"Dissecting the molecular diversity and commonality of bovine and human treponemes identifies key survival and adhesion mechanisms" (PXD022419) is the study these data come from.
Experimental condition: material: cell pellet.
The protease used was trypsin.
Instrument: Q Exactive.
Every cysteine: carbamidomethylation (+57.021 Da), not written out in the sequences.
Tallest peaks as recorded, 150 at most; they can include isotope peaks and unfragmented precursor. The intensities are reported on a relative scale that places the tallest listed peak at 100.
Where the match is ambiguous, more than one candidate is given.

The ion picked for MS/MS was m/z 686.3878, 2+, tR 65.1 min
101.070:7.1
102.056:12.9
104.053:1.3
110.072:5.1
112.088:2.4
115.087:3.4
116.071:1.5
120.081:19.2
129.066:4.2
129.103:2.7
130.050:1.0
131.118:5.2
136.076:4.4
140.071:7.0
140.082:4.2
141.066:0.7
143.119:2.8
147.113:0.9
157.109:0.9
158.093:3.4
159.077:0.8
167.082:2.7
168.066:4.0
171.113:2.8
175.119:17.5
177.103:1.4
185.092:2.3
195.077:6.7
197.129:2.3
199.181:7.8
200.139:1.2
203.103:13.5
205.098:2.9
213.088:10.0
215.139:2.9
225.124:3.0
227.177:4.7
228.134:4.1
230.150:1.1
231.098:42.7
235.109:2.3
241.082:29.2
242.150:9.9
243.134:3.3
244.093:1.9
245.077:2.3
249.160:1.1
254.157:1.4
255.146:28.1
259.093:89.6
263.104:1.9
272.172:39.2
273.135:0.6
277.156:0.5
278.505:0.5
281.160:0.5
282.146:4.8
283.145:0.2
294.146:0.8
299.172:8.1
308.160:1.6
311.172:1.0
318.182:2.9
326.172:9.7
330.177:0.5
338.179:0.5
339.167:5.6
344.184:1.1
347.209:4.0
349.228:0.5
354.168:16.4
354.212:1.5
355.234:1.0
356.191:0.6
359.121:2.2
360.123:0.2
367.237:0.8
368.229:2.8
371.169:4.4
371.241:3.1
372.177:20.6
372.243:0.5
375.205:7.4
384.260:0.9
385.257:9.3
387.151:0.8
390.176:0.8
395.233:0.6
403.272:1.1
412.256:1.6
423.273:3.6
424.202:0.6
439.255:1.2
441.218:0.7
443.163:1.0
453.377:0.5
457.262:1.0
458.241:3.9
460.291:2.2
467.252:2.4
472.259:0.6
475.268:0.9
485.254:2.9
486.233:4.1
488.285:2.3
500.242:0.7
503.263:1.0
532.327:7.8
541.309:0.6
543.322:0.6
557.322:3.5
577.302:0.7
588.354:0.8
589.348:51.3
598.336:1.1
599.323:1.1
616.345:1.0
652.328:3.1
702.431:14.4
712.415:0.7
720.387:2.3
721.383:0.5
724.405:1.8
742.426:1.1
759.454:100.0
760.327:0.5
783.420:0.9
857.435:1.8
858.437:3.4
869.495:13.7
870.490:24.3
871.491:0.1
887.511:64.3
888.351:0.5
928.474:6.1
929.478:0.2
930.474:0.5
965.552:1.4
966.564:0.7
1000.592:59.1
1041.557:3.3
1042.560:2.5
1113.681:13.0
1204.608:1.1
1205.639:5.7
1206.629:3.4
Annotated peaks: 175.119 is y1 +R, 272.172 is y2 +P, 385.257 is y3 +I, 532.327 is y4 +F, 589.348 is y5 +G, 702.431 is y6 +I, 759.454 is y7 +G, 887.511 is y8 +Q, 1000.592 is y9 +L, 1113.681 is y10 +I, 259.093 is b2 +EE, 372.177 is b3 +I, 783.420 is b7, 157.109 is y1-H2O, 158.093 is y1-NH3, 255.146 is y2-NH3, 368.229 is y3-NH3, 742.426 is y7-NH3, 870.490 is y8-NH3, 241.082 is b2-H2O, 354.168 is b3-H2O, 467.252 is b4-H2O, 652.328 is b6-H2O, 102.056 is a1, 231.098 is a2, 344.184 is a3, 143.119 is internal GI-CO, 171.113 is internal GI, 177.103 is internal GF-CO, 199.181 is internal IL-CO, 205.098 is internal GF, 215.139 is internal EI-CO, 225.124 is internal EI-H2O, 227.177 is internal IL, 228.134 is internal GIG, 242.150 is internal LQ, 243.134 is internal EI, 299.172 is internal LQG, 318.182 is internal IGF, 355.234 is internal ILQ, 356.191 is internal QGIG, 375.205 is internal GIGF, 412.256 is internal ILQG, 101.070 is immonium Q, 112.088 is immonium R-NH3, 120.081 is immonium F, 871.491 is y8-NH3 isotope
Candidate sequences:
#1 EEILQGIGFIPR | 0.99
Mods: none
Elemental formula: C63H102N16O18
Calculated mass: 1370.7558 Da
Mass error: +3.8 ppm
Cleavages seen: 10 of 11
From protein: Serine--tRNA ligase (serS, A0A0B7GRK3)
Precursor neutral mass: 1370.761 Da
Residues the ladder does not order: none
Apparently also in the isolation window: TEFDENIYLAHYWPVR/3 at m/z 685.00, with 371.241 is y3, 557.322 is y4, 720.387 is y5, 928.474 is y7